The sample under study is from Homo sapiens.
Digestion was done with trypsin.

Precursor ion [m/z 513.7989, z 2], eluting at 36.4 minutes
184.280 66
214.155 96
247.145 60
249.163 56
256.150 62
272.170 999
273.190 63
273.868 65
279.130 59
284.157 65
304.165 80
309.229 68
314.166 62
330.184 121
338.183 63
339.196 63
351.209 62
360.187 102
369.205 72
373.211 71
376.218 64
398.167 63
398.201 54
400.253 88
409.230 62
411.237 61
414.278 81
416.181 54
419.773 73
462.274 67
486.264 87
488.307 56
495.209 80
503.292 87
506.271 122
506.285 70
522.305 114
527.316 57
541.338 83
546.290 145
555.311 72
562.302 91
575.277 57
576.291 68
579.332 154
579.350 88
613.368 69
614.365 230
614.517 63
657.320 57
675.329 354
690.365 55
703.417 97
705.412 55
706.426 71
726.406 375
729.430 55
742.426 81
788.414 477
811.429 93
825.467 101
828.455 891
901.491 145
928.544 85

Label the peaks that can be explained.
  272.170 y2
  527.316 b5
  613.368 y5
  811.429 y7-NH3
  828.455 y7

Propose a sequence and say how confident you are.
- VVSQLLDPR - probable

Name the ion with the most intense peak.
m/z: 272.170 | Ion: y2 | Description: the last 2 residues (PR), charge 1+

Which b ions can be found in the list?
b5.